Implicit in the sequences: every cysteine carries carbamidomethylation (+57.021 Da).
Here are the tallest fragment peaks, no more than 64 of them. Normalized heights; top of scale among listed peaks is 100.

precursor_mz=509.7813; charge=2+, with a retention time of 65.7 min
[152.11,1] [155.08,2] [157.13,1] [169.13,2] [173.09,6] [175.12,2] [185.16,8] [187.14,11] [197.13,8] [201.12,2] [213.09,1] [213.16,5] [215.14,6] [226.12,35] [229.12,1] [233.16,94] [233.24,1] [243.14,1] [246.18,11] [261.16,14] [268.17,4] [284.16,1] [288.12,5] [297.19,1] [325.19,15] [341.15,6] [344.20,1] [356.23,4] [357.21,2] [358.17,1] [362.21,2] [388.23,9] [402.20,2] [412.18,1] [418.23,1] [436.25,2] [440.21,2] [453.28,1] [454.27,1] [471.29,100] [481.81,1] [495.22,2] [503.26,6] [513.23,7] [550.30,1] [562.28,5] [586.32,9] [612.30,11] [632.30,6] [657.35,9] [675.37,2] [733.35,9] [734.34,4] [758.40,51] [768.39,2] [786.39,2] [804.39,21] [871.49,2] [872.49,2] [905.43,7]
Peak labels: y4 (471.29), a2 (233.16), y7 (758.40), int PQ (226.12), int PQV (325.19), b2 (261.16), y2 (246.18), y5 (586.32), y6 (657.35), int TA (173.09), int DPQ (341.15), int TAD (288.12), y3-H2O (356.23), y3-NH3 (357.21), int DPQV (440.21), y8 M+1 (872.49), y8 (871.49), b3 (362.21), int TA-H2O (155.08), y4-NH3 (454.27), y4-H2O (453.28), int ADPQ (412.18), b3-H2O (344.20), int DP (213.09)
Proposed peptide: FITADPQVK, probability 99%
Mods: none; Mass error: -1.4 ppm; Share of listed intensity explained: 70%; Backbone bonds with an ion: 6 of 8; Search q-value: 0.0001; Source protein: Solute-binding protein family 3/N-terminal domain-containing protein (PA3313, Q9HYT1); Location: 167-175; Neutral mass: 1017.548 Da; Order not fixed by the main ion series: P6-Q7, V8-K9
Further peaks fit a co-eluting peptide: LTATEDAAAR/2 at m/z 509.76, with y1 (175.12), b2 (215.14), y4 (388.23), y5 (503.26), y6 (632.30), y8 (804.39), y9 (905.43)

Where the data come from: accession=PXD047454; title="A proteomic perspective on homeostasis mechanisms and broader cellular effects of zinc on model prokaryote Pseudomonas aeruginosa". The sample analysed here came from Pseudomonas aeruginosa PAO1. Sample conditions: material: cells; medium: M9 minimal medium; time: 16 h (mid-log phase). The sample was digested using trypsin. Recorded on Q Exactive.